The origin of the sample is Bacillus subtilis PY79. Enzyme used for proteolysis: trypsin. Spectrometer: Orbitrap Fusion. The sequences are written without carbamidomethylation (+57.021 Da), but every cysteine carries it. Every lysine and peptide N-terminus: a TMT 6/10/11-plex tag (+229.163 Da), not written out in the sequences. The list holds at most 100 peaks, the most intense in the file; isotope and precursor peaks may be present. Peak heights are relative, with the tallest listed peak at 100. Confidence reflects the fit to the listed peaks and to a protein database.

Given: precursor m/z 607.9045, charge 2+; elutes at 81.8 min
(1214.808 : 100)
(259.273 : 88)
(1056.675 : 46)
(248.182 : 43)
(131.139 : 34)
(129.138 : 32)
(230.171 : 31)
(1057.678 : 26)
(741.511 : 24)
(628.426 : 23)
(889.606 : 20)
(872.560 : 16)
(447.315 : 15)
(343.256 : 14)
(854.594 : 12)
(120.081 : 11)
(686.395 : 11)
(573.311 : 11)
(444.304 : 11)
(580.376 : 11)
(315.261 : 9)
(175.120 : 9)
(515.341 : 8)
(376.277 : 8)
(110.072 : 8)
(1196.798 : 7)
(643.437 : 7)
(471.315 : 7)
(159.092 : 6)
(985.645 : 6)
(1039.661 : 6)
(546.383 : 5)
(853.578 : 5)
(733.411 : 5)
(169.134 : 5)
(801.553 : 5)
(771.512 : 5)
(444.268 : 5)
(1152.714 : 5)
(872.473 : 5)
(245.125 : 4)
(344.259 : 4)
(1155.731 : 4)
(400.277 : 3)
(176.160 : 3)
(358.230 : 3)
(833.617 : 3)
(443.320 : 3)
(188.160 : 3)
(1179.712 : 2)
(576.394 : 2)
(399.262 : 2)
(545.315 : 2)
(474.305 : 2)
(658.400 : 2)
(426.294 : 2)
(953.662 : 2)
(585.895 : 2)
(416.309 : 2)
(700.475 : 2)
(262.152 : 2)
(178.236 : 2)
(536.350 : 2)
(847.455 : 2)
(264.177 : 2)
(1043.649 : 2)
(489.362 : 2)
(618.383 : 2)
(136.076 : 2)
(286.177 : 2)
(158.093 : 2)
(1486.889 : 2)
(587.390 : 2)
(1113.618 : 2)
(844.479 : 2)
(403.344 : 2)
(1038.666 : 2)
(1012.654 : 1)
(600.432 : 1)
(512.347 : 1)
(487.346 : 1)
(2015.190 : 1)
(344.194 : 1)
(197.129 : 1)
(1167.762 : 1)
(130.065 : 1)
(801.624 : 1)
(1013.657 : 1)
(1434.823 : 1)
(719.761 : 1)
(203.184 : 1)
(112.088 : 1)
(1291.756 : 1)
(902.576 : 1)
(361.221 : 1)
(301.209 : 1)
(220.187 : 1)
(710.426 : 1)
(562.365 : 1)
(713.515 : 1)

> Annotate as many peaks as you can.
112.088 imm R-NH3 | 129.138 reporter | 131.139 reporter | 158.093 y1-NH3+ | 175.120 y1+ | 230.171 intact tag | 245.125 y2-NH3+ | 262.152 y2+ | 286.177 int TAL | 315.261 a1+ | 343.256 b1+ | 344.194 y3-NH3+ | 344.259 b1+ isotope | 361.221 y3+ | 399.262 int TALI | 416.309 a2+ | 426.294 b2-H2O+ | 444.304 b2+ | 474.305 y4+ | 487.346 a3+ | 515.341 b3+ | 587.390 y5+ | 600.432 a4+ | 628.426 b4+ | 700.475 y6+ | 713.515 a5+ | 741.511 b5+ | 771.512 y7+ | 854.594 b6+ | 872.560 y8+ | 953.662 b7+ | 1214.808 precursor+

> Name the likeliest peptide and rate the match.
LTALILVSR (0.99)

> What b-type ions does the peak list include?
b1, b2, b3, b4, b5, b6 and b7.

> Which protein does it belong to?
Putative spore germination protein YfkR (yfkR, O35028), residues 132 to 140.

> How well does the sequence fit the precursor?
The calculated m/z equals 607.9053; accordingly, the error equals -1.4 ppm.